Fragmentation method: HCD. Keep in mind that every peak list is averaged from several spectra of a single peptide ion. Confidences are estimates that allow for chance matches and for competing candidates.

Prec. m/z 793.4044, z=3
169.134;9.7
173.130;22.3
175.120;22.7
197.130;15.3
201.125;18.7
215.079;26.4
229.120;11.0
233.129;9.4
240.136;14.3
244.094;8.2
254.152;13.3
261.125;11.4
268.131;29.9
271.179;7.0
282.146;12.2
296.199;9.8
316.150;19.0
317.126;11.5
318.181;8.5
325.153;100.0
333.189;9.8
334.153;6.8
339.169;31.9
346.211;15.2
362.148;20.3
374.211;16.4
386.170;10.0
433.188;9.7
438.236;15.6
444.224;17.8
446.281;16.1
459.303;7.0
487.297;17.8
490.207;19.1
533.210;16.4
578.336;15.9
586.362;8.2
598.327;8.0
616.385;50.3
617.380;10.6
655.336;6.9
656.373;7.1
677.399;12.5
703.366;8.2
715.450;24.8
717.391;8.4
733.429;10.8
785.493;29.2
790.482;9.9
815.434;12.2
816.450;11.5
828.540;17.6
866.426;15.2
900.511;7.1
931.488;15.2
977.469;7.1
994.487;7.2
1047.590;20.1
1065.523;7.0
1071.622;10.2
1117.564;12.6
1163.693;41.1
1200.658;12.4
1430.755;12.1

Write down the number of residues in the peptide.
The peptide has 22 residues.

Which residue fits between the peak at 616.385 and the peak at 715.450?
A difference of 99.065 is observed; it matches valine (V), residue mass 99.068.

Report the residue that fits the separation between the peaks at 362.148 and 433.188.
The gap equals 71.040 and corresponds to alanine (A), which has a residue mass of 71.037.

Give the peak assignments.
y6	616.385
b2	215.079
y7	715.450
y1	175.120
b3	362.148
b5	490.207
y8	828.540
y4	446.281
y11	1200.658
y13	1430.755
y6 isotope	617.380
y10	1071.622
internal-PVV	296.199
y3	333.189
b4	433.188
y5-H2O^2+	271.179
internal-PVVTEE	655.336
a3	334.153

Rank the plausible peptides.
1. (carb)-NGFAGYPVVTEENELVGIITGR: 0.99

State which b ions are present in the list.
b2, b3, b4 and b5.

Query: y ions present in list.
y1, y3, y4, y6, y7, y8, y10, y11 and y13.

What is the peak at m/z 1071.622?
That's y10 at m/z 1071.622, in other words the last 10 residues (NELVGIITGR), charge 1+.